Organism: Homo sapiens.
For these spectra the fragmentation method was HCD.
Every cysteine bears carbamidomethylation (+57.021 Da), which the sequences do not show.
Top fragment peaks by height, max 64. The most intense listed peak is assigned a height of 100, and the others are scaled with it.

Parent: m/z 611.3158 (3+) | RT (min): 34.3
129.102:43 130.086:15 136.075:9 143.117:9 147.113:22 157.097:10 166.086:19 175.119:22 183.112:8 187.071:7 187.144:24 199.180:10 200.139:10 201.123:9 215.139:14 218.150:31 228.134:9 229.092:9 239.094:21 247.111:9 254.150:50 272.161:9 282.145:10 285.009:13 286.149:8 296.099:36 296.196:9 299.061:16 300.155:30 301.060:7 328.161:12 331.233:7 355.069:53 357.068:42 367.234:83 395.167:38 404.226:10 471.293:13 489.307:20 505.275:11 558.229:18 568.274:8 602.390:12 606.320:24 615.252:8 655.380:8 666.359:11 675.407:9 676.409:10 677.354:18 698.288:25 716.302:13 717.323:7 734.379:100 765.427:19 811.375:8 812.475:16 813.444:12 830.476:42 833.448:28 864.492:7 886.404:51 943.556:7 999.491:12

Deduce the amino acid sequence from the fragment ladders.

Converting the precursor at m/z 611.3158 (3+) to neutral mass gives 1830.926 Da.

y ions, from the C-terminus, starting at water plus a proton (19.018):
y1 175.119: +156.101 = R
y3 404.226: +229.107 = possibly Q + T (order not shown)
y4 505.275: +101.049 = T
y5 606.320: +101.045 = T
y6 677.354: +71.034 = A
y7 734.379: +57.025 = G
y8 833.448: +99.069 = V
How far from the last y ion to MH+? 998.48 = a gap, not read here

b series | from N-terminus | start H+ (1.007):
b? 296.099: +295.092 = a gap, not read here
b? 395.167: +99.068 = V
b? 558.229: +163.062 = Y
b? 615.252: +57.023 = G
b? 716.302: +101.050 = T
b? 886.404: +170.102 = possibly A + V, or G + L/I (order not shown)
b? 999.491: +113.087 = L/I

Sequence with mass gaps: <gap 295.092>VYGT<gap 170.102>LVGATT<gap 229.107>R. L = Leu or Ile.

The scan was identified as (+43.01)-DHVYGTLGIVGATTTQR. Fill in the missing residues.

295.092: (+43.01)-DH, 295.092 by calculation
170.102: LG, 170.106 by calculation
229.107: TQ, 229.106 by calculation
Calculated mass 1830.922 Da; observed 1830.926 Da.

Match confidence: 99%
Peaks accounted for:
  136.08 imm(Y)
  175.12 y1
  228.13 internal VGA
  254.15 internal GTL-H2O
  272.16 internal GTL
  286.15 y2-NH3
  296.10 b2
  395.17 b3
  404.23 y3
  505.28 y4
  558.23 b4
  606.32 y5
  615.25 b5
  677.35 y6
  698.29 b6-H2O
  716.30 b6
  734.38 y7
  811.38 b7-H2O
  833.45 y8
  886.40 b8
  999.49 b9